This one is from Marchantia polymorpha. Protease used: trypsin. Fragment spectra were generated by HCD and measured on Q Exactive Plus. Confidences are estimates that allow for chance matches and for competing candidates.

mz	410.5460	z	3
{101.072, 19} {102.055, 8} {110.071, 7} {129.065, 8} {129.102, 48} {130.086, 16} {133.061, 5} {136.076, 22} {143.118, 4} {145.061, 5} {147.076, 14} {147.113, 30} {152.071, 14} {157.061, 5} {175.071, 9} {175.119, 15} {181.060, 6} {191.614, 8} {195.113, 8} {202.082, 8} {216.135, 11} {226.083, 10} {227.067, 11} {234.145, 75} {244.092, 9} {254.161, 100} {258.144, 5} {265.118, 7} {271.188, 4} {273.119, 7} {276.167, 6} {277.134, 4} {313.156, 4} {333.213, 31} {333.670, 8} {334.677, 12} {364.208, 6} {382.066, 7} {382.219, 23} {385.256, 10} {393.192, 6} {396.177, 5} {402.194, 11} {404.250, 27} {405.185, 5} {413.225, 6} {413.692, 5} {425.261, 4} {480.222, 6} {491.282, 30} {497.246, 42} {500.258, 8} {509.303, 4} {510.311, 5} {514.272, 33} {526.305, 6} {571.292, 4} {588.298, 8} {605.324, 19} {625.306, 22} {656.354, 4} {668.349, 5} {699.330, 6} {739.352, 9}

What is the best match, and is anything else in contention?
RPQDQNSAVSK
Confidence: near certain, 99%

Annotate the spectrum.
* 254.161 = b2
* 234.145 = y2
* 129.102 = y1-H2O
* 497.246 = b4
* 333.213 = y3
* 491.282 = y5
* 147.113 = y1
* 404.250 = y4
* 382.219 = b3
* 625.306 = b5
* 101.072 = imm. Q
* 605.324 = y6
* 130.086 = y1-NH3
* 216.135 = y2-H2O
* 739.352 = b6
* 244.092 = QD internal
* 202.082 = NS internal
* 588.298 = y6-NH3
* 191.614 = b3²⁺
* 273.119 = NSA internal
* 364.208 = b3-H2O
* 480.222 = b4-NH3
* 413.692 = b7²⁺
* 258.144 = SAV internal
* 313.156 = b5²⁺

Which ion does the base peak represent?
The ion observed at m/z 254.161 is b2. It represents the first 2 residues (RP), charge 1+.